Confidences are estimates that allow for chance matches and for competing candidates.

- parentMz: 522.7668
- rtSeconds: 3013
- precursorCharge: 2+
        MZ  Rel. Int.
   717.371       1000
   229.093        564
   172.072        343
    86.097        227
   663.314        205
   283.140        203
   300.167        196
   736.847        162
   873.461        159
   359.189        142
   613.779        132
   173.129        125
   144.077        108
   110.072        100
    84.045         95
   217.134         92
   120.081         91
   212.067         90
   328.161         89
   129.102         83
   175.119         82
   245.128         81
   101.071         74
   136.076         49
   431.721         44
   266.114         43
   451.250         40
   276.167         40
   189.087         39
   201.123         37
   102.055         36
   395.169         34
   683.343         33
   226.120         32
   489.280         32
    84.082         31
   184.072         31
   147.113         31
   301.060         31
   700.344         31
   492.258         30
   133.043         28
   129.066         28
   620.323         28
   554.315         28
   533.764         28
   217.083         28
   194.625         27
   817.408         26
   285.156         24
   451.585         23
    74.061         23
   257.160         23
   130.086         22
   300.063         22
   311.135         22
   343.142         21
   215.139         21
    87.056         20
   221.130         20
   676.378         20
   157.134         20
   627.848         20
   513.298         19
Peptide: (carb)-QGVPMNSLR
Estimated confidence: secure, 99%
Next best: -
Modifications: carbamylation on the N-terminus | Molecular formula: C42H73N15O14S | Monoisotopic mass: 1043.5182 Da | Precursor error: +0.8 ppm | Explained intensity: 62% | Bonds covered: 6 of 8 | Measured neutral mass: 1043.519 Da
Peak assignments: y1+ (175.119), y4+ (489.280), y5+ (620.323), y6+ (717.371), y6++ (359.189), y8+ (873.461), b1+ (172.072), b2+ (229.093), b3+ (328.161), y6-NH3+ (700.344), b2-NH3+ (212.067), b3-NH3+ (311.135), a1+ (144.077), a3+ (300.167), SL-CO internal (173.129), SL internal (201.123), PMN internal (343.142), imm(Q-NH3) (84.045), imm(L/I) (86.097), imm(N) (87.056), imm(Q) (101.071)

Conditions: The origin of the sample is Homo sapiens. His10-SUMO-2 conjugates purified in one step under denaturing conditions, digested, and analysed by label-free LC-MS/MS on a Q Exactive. Sample conditions: strain: U2OS; treatment: untreated; time: 0 h; extract: His10-SUMO-2 conjugate purification (denaturing). Digestion protease: trypsin. MS2 fragmentation method: HCD.